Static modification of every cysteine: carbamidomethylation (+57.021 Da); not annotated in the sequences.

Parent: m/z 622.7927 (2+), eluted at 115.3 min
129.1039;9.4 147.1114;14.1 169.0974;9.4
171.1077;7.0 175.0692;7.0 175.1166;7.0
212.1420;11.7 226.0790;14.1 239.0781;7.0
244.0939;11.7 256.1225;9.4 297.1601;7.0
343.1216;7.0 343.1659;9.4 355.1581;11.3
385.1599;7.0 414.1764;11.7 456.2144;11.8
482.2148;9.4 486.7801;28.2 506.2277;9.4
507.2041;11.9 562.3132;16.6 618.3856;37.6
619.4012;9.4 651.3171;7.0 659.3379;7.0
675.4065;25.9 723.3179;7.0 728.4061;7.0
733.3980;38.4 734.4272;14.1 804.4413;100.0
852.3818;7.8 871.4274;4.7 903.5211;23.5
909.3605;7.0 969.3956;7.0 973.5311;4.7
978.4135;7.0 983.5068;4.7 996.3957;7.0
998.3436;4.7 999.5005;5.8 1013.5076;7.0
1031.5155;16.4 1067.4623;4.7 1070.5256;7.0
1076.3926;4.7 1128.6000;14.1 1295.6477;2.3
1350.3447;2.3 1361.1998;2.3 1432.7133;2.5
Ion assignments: {"y1": 147.1114, "y6": 618.3856, "y7": 733.3980, "y8": 804.4413, "y9": 903.5211, "y10": 1070.5256, "b2": 175.0692, "y10-H3PO4^2": 486.7801, "b3-H3PO4": 244.0939, "b4-H3PO4": 343.1659}
Peptide call: SSS(ph)VADGSTLLK
How sure: 0.60
Not ruled out: S(ph)SSVADGSTLLK (prob. 0.20); SS(ph)SVADGSTLLK (prob. 0.15)
Measured neutral mass: 1243.571 Da

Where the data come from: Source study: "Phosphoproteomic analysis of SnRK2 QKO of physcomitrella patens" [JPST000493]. Sample conditions: organism: Physcomitrella patens. Protease for the digest: trypsin. Acquired on TripleTOF 5600.